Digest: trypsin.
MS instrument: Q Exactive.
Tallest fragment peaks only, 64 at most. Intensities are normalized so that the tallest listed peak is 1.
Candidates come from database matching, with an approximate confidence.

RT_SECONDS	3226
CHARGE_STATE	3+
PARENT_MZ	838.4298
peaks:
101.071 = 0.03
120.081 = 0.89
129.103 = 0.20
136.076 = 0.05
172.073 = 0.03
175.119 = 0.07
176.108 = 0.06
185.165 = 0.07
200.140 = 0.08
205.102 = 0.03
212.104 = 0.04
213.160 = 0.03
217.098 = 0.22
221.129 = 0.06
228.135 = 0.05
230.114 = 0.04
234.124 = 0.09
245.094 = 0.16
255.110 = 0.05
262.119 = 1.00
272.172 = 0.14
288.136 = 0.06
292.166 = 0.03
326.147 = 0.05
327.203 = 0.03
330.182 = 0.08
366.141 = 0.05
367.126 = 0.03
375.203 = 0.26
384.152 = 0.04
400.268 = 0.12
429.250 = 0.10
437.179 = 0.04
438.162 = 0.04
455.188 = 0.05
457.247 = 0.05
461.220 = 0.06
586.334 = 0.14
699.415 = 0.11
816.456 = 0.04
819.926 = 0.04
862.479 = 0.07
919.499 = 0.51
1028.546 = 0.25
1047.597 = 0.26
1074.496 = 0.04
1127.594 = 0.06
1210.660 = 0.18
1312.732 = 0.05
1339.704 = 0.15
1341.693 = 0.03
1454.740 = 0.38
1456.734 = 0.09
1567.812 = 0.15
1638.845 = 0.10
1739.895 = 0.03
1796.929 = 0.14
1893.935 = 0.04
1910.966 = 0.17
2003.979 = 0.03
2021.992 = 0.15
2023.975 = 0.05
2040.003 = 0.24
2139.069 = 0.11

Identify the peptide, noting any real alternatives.
FNLVENGTAIDEYKGYLGEKPR (almost certain)

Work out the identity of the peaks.
m/z 262.119: b2
m/z 120.081: immonium F
m/z 919.499: y8
m/z 1454.740: y12
m/z 1047.597: y9
m/z 375.203: b3
m/z 2040.003: y18
m/z 1210.660: y10
m/z 1910.966: y17
m/z 245.094: b2-NH3
m/z 1339.704: y11
m/z 2021.992: y18-H2O
m/z 1567.812: y13
m/z 1796.929: y16
m/z 586.334: y5
m/z 272.172: y2
m/z 400.268: y3
m/z 2139.069: y19
m/z 699.415: y6
m/z 1638.845: y14
m/z 234.124: a2
m/z 200.140: int(NL-CO)
m/z 862.479: y7
m/z 185.165: int(LV-CO)
m/z 175.119: y1
m/z 457.247: b4-NH3
m/z 228.135: int(NL)
m/z 136.076: immonium Y
m/z 212.104: int(GTA-H2O)
m/z 819.926: y14 2+
m/z 1893.935: y17-NH3
m/z 230.114: int(GTA)
m/z 327.203: int(NLV)
m/z 213.160: int(LV)
m/z 1739.895: y15
m/z 292.166: int(YK)
m/z 172.073: int(NG)

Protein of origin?
Leucine-rich repeat domain-containing protein (TPHV1_130036, A0A0B7GRF2, Treponema phagedenis), residues 131 to 152; number of other genes with the same peptide: 2.

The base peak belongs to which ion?
For m/z 262.119, the assignment is b2: the first 2 residues (FN), charge 1+.

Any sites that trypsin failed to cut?
After K14; 1 in total.

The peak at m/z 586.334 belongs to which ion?
Assignment for m/z 586.334: y5, i.e. the last 5 residues (GEKPR), charge 1+.